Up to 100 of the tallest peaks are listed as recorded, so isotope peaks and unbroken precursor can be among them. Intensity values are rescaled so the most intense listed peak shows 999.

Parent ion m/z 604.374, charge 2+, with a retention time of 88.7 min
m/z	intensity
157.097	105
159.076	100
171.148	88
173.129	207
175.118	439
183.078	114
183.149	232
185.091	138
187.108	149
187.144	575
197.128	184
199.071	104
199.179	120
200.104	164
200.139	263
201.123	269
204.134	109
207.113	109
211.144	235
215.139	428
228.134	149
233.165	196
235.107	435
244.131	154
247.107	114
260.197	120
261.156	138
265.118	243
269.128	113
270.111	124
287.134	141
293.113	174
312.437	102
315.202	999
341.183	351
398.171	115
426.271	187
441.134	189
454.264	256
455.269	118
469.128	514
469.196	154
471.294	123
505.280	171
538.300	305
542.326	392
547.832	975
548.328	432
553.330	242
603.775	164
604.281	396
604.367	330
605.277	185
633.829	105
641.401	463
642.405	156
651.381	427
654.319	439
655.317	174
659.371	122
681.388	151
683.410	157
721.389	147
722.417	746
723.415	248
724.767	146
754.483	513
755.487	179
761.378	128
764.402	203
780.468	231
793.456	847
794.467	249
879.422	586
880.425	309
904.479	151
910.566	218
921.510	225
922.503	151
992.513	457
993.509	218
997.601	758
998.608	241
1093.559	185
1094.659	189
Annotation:
315.202 y3 +PAK
471.294 y5 +GV
542.326 y6 +A
641.401 y7 +V
754.483 y8 +L
910.566 y10 +GV
997.601 y11 +S
1094.659 y12 +P
547.832 y12^2+
211.144 b2 +IP
454.264 b5 +SGV
200.139 y2-H2O
201.123 y2-NH3
183.149 a2
426.271 a5
228.134 int. VAG
244.131 int. SGV
341.183 int. PSGV
553.330 int. PSGVLV
455.269 b5 13C
548.328 y12^2+ 13C
642.405 y7 13C
755.487 y8 13C
998.608 y11 13C
Rank 1: IPSGVLVAGVPAK
Estimated confidence: 0.99
PTMs: none; Elemental formula: C56H98N14O15; Explained intensity: 36%; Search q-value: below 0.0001; Protein match: Gamma carbonic anhydrase family protein (aq_1660, O67576); Species: Aquifex aeolicus; Measured neutral mass: 1206.733 Da; Stretches of unproven order: G4-V5, G9-V10, P11-K13
Another precursor seems to contribute: ESAQAALSYIR, charge 2, m/z 604.82; its peaks: y1 175.118, y4 538.300, y5 651.381, y6 722.417, y7 793.456, y8 921.510

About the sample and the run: Species of origin: Aquifex aeolicus. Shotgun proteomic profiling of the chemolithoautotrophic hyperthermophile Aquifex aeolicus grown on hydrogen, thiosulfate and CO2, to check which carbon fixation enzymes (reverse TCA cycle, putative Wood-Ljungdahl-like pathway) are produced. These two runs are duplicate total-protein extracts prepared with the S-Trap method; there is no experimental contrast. Experimental condition: strain: VF5; material: cells; medium: SME mineral medium with thiosulfate under H2/CO2; time: late exponential phase; extract: total protein extract (5% SDS), S-Trap digestion. enzyme=trypsin. How were the spectra acquired? On Q Exactive, using HCD.